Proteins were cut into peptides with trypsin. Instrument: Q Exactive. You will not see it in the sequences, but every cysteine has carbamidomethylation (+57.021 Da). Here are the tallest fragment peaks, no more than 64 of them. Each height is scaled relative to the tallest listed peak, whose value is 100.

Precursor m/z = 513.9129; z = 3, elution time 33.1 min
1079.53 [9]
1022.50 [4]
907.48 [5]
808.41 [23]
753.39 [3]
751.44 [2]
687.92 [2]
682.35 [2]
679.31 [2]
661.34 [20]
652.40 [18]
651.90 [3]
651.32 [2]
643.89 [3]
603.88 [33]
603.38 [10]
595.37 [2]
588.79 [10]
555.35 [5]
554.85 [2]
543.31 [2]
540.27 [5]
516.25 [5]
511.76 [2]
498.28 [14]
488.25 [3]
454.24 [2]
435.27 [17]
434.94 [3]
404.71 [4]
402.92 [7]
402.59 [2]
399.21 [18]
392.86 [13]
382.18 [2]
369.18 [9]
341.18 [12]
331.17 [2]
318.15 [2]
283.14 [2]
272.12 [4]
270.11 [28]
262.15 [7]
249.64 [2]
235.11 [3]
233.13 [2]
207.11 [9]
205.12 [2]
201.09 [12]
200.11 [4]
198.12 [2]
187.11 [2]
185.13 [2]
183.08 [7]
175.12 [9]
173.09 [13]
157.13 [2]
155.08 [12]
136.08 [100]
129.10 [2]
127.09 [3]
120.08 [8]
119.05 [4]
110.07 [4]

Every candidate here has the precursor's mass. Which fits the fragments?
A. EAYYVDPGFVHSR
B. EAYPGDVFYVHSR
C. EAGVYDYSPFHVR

B, namely EAYPGDVFYVHSR.

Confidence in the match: 0.99
Fragment matches:
m/z 175.12: y1
m/z 262.15: y2
m/z 399.21: y3
m/z 200.11: y3(2+)
m/z 498.28: y4
m/z 249.64: y4(2+)
m/z 661.34: y5
m/z 331.17: y5(2+)
m/z 808.41: y6
m/z 404.71: y6(2+)
m/z 907.48: y7
m/z 454.24: y7(2+)
m/z 1022.50: y8
m/z 511.76: y8(2+)
m/z 1079.53: y9
m/z 540.27: y9(2+)
m/z 588.79: y10(2+)
m/z 392.86: y10(3+)
m/z 201.09: b2
m/z 382.18: y3-NH3
m/z 183.08: b2-H2O
m/z 173.09: a2
m/z 127.09: internal PG-CO
m/z 155.08: internal PG
m/z 207.11: internal AY-CO
m/z 235.11: internal AY
m/z 270.11: internal PGD
m/z 272.12: internal GDV
m/z 318.15: internal YPG
m/z 369.18: internal PGDV
m/z 516.25: internal PGDVF
m/z 679.31: internal PGDVFY
m/z 110.07: imm. H
m/z 120.08: imm. F
m/z 136.08: imm. Y